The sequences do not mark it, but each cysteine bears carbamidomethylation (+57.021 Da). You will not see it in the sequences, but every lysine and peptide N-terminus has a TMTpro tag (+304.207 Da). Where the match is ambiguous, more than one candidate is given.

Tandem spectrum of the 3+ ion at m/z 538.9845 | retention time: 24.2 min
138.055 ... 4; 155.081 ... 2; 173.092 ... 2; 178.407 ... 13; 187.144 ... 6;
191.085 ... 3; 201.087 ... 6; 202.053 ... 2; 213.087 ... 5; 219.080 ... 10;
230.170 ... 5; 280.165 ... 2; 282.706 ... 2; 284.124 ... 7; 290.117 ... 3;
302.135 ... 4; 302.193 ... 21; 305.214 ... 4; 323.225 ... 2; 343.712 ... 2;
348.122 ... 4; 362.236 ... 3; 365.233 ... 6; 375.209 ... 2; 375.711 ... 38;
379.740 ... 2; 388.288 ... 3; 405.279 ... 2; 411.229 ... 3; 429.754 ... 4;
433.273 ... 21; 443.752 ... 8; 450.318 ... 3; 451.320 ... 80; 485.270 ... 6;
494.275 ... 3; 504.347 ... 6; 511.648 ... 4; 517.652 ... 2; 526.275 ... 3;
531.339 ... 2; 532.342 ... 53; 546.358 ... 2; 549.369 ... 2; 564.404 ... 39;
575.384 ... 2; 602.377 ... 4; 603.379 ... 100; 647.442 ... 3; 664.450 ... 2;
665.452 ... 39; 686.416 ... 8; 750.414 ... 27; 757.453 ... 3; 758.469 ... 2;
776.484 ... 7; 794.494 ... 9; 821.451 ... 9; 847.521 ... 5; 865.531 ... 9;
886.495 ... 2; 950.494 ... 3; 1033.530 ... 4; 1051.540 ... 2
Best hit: GAVAM(+15.99)AETLK
Probability: 0.99
Molecular formula: C58[13C]14H125N13[15N]4O21S | Precursor error: +0.6 ppm | Bond coverage: 9 of 9 | Taxon: Homo sapiens | Residues the ladder does not order: none
Assigned peaks: b4 = 603.379; y1 = 451.320; b3 = 532.342; y2 = 564.404; y3 = 665.452; b5 = 750.414; b2 = 433.273; int. AM(+15.99) = 219.080; y4 = 794.494; b6 = 821.451; y5 = 865.531; b5-CH4SO = 686.416; int. AET-H2O = 284.124; y4-H2O = 776.484; int. AE = 201.087; a3 = 504.347; y5-H2O = 847.521; int. AET = 302.135; tag ion = 305.214; b8-H2O = 1033.530; int. M(+15.99)AE = 348.122; y3-H2O = 647.442; b6-CH4SO = 757.453; int. AM(+15.99)-CO = 191.085; b7 = 950.494; int. AM(+15.99)A = 290.117; b1 = 362.236; a2 = 405.279; int. AE-CO = 173.092; a4 = 575.384; y2 2+ = 282.706; b7-CH4SO = 886.495; b8 = 1051.540; p-CH4SO 3+ = 517.652

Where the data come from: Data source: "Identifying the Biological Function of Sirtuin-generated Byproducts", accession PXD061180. Organism: Homo sapiens. The sample: strain: HCT116; material: cell lysate; extract: soluble fraction after 48-58 °C heat gradient; multiplexed treatments: water control, O-acetyl-ADP-ribose, ADP-ribose, nicotinamide, NAD, AMP (1 mM each). Peptides were generated by digestion with trypsin. The fragmentation method was HCD, and the measurements were made on Orbitrap Fusion Lumos.